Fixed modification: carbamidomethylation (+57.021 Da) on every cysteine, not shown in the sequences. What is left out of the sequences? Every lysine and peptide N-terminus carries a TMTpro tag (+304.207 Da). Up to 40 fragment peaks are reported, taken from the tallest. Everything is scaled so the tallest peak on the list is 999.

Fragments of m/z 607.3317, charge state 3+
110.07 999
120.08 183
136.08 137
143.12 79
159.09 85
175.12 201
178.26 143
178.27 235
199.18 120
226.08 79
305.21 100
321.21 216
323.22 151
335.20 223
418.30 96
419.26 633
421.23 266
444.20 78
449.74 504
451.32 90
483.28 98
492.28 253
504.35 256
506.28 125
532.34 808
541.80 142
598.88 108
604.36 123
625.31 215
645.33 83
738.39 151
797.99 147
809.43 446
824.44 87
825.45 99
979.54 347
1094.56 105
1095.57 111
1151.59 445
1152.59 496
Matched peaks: Imm-H = 110.07; Imm-Y = 136.08; Imm-W = 159.09; y1 = 175.12; tag ion = 305.21; b3++ = 335.20; b1 = 419.26; b5++ = 421.23; b6++ = 449.74; a2 = 504.35; b7++ = 506.28; b2 = 532.34; b8++ = 541.80; y4 = 625.31; y5 = 738.39; y6 = 809.43; y8 = 979.54; y9 = 1094.56; y9 M+1 = 1095.57; y10 = 1151.59; y10 M+1 = 1152.59
Top hit: NLHGDGIALWYTR
Chance of being right: 0.99
Mods: only the fixed ones | Precursor mass error: +1.7 ppm | Share of listed intensity explained: 73% | Backbone bonds with an ion: 10 of 12 | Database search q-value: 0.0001 | Protein match: Vesicular integral-membrane protein VIP36 (Lman2, Q9DBH5) | Organism: Mus musculus | Observed mass: 1818.973 Da | Order not shown by the fragments: W10-T12

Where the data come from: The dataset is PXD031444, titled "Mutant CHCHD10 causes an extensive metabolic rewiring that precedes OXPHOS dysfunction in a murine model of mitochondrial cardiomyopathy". This one is from Mus musculus. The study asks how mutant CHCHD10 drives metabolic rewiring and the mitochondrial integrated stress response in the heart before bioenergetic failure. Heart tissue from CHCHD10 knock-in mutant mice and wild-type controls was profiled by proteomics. Recorded for this sample: material: heart. Proteins were subjected to digestion with trypsin. Instrument = Orbitrap Fusion Lumos; fragmentation = HCD.